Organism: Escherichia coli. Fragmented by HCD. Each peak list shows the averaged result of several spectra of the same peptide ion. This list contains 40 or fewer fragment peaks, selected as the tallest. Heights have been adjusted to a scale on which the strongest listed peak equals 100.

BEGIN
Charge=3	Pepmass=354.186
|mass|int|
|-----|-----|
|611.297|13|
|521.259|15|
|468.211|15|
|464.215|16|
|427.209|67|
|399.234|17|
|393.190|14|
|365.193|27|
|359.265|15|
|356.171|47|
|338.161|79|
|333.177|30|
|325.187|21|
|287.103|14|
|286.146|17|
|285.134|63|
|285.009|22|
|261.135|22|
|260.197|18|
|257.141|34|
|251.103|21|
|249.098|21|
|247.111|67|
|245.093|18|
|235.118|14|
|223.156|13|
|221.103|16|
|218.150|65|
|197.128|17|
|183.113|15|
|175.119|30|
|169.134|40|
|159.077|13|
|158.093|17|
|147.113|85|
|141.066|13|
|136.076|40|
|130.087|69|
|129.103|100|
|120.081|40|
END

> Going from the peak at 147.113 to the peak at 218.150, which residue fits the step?
Peak-to-peak difference 71.037; matches alanine (A), residue mass 71.037.

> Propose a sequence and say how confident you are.
HFAALSTN[Deamidated]AK - 99%

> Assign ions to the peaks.
129.10 is y1-H2O; 147.11 is y1; 338.16 is b3-H2O; 130.09 is y1-NH3; 427.21 is b4; 218.15 is y2; 285.13 is b2; 356.17 is b3; 120.08 is imm F; 257.14 is a2; 333.18 is y3; 261.14 is y5^2; 521.26 is y5

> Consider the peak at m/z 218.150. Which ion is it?
Peak at m/z 218.150, assigned y2: the last 2 residues (AK), charge 1+.

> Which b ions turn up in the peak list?
b2, b3 and b4.

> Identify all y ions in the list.
y1, y2, y3 and y5.